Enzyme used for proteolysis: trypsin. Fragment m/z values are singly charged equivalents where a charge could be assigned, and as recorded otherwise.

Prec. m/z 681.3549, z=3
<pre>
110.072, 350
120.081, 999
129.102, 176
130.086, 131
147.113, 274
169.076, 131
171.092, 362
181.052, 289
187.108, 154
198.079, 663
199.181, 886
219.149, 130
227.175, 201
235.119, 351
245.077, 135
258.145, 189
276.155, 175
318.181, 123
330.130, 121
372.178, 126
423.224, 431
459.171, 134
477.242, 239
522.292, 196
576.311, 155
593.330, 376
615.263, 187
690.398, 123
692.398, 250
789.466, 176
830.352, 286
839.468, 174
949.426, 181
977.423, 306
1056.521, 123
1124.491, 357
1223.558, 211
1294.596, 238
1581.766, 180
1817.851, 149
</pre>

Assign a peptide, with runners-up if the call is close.
ILPHHQDTGGFFVAVFEK
Match confidence: almost certain

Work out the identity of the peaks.
* 147.113 = y1
* 276.155 = y2
* 423.224 = y3
* 522.292 = y4
* 593.330 = y5
* 692.398 = y6
* 839.468 = y7
* 1581.766 = y14
* 227.175 = b2
* 1056.521 = b10
* 129.102 = y1-H2O
* 130.086 = y1-NH3
* 258.145 = y2-H2O
* 199.181 = a2
* 235.119 = internal-PH
* 318.181 = internal-FVA
* 372.178 = internal-PHH
* 615.263 = internal-PHHQD
* 110.072 = imm. H
* 120.081 = imm. F

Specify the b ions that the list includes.
b2 and b10.